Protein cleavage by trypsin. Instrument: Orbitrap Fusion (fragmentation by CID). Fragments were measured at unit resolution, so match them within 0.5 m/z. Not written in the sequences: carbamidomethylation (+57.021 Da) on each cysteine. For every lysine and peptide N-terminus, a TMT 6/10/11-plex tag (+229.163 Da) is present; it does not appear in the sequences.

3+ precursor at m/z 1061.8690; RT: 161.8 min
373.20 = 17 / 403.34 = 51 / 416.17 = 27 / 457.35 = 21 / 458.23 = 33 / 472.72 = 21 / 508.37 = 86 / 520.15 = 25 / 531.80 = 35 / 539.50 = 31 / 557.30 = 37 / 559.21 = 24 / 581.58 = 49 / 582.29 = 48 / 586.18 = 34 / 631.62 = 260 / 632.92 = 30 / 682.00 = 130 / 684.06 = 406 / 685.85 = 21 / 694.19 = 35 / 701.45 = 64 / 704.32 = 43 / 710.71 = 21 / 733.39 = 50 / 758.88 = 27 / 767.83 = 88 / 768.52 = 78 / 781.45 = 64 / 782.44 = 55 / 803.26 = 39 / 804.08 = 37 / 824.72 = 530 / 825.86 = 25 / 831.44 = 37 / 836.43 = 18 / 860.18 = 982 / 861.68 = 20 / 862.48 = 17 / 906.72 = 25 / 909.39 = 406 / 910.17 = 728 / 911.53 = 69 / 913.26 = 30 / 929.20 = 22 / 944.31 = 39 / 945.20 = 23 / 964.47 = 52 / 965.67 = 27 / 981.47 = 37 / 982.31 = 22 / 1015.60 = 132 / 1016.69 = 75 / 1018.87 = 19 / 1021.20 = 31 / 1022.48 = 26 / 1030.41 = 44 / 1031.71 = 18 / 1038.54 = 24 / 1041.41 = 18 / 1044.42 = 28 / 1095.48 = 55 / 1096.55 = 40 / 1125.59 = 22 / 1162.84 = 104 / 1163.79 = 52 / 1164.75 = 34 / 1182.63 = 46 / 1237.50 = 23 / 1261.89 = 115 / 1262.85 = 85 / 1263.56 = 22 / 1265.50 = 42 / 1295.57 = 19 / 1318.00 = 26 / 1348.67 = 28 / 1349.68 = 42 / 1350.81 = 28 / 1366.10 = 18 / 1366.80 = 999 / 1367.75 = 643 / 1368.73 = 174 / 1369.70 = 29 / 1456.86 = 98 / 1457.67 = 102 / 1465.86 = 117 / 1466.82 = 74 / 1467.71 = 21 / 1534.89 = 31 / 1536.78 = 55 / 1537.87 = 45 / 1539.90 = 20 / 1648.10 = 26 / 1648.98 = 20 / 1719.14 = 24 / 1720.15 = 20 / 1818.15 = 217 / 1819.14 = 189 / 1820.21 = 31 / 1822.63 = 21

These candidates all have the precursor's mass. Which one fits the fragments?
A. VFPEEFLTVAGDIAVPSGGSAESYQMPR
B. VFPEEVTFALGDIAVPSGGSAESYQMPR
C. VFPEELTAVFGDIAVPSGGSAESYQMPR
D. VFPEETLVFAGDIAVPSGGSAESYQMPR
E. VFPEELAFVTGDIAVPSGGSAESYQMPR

E, namely VFPEELAFVTGDIAVPSGGSAESYQMPR.

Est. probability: 99%
Peak assignments: y(3) = 403.34, b(7)^2+ = 508.37, b(9)^2+ = 631.62, b(10)^2+ = 682.00, y(13)^2+ = 684.06, y(6) = 781.45, b(13)^2+ = 824.72, b(14)^2+ = 860.18, b(15)^2+ = 909.39, y(18)^2+ = 911.53, b(7) = 1015.60, b(7) isotope = 1016.69, b(18)^2+ = 1030.41, y(10) = 1125.59, b(8) = 1162.84, b(8) isotope = 1163.79, y(11) = 1182.63, b(9) = 1261.89, b(9) isotope = 1262.85, y(13) = 1366.80, y(13) isotope = 1367.75, b(26)^2+ = 1456.86, y(14) = 1465.86, y(14) isotope = 1466.82, b(12) = 1534.89, y(15) = 1536.78, y(15) isotope = 1537.87, b(13) = 1648.10, b(13) isotope = 1648.98, b(14) = 1719.14, b(14) isotope = 1720.15, b(15) = 1818.15, b(15) isotope = 1819.14